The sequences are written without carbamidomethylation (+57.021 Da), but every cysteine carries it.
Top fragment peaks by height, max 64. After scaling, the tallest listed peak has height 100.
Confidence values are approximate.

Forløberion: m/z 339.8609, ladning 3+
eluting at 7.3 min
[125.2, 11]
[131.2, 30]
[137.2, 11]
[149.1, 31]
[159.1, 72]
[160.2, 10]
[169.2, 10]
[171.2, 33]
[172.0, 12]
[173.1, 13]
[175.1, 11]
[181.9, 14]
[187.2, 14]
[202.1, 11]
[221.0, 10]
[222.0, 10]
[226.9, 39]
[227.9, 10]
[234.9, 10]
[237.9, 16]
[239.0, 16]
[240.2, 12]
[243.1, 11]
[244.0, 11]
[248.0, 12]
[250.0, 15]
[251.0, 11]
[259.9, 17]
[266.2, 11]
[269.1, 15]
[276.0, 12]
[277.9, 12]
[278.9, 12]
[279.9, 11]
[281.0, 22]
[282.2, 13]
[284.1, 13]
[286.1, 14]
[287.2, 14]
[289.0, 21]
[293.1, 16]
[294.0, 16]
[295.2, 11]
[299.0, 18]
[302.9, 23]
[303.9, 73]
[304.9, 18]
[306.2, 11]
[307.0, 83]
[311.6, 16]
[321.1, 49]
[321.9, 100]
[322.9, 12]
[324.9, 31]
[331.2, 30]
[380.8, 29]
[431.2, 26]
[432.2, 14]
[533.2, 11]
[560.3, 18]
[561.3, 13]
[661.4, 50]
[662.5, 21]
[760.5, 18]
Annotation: 431.2 is y3 +QRK; 560.3 is y4 +E; 661.4 is y5 +T; 331.2 is y5++; 760.5 is y6 +V; 380.8 is y6++; 159.1 is b2 +AS; 131.2 is a2; 662.5 is y5 iso1
Sequences that fit:
#1 ASVVTEQRK | 99%
Modifications: none | Elemental formula: C42H76N14O15 | Mass error: -0.6 ppm | Bond coverage: 5 of 8 | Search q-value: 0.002 | Precursor neutral mass: 1016.561 Da | Order taken from the database: A1-S2, Q7-K9

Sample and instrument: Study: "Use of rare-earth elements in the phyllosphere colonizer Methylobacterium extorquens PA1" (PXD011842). Source species: Methylorubrum extorquens PA1. Experimental condition: strain: PA1; material: bacterial cells. Enzyme used for proteolysis: trypsin. These are HCD spectra acquired on Orbitrap Fusion. The fragment scans are low resolution (about ±0.5 m/z).